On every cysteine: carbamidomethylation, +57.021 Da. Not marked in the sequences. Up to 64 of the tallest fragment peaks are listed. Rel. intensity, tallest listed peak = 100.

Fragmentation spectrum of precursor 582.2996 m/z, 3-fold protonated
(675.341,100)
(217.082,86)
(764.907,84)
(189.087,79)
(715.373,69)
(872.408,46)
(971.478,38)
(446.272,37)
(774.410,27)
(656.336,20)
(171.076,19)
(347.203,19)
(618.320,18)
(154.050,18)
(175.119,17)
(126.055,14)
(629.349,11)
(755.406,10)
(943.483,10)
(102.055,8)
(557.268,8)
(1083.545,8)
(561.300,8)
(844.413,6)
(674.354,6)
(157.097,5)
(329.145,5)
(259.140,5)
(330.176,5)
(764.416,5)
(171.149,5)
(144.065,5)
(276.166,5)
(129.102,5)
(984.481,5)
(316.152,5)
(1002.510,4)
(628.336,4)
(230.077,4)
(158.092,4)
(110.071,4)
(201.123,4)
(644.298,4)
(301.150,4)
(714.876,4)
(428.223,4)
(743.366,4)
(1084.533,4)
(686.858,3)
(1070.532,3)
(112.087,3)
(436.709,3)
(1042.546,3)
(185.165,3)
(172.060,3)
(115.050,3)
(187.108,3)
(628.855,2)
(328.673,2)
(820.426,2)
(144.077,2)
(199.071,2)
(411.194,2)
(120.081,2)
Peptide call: SEVGDRVEVVGGN(+0.98)VATR
Probability: 0.99
Mods: deamidation on N13
Cleavages seen: 15 of 16
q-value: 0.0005
Order not fixed by the main ion series: S1-E2
Matched peaks:
102.055: imm E
112.087: imm R-17
115.050: int GG
129.102: int VG-28
157.097: int VG
158.092: y1-17
175.119: y1
189.087: a2
199.071: b2-18
217.082: b2
230.077: int GGN(+0.98)
259.140: y2-17
276.166: y2
301.150: y6-17(2+)
316.152: b3
329.145: int VGGN(+0.98)
330.176: y3-17
347.203: y3
428.223: int VGDR
436.709: b8(2+)
446.272: y4
561.300: y5
618.320: y6
629.349: y12(2+)
644.298: b6
675.341: y7
686.858: y13(2+)
715.373: y14(2+)
743.366: b7
764.907: y15(2+)
774.410: y8
820.426: y16-18(2+)
844.413: a8
872.408: b8
943.483: a9
971.478: b9

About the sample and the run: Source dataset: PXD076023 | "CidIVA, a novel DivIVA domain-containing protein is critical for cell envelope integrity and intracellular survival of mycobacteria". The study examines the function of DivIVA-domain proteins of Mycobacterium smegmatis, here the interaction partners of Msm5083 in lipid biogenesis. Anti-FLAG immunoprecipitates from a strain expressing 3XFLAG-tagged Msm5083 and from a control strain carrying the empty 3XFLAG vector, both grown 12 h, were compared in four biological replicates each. Recorded for this sample: organism: Mycobacterium smegmatis; material: cell lysate immunoprecipitate; treatment: anti-FLAG pull-down; time: 12 h growth. Peptides were produced with trypsin as the protease. Instrument = orbitrap; fragmentation = HCD.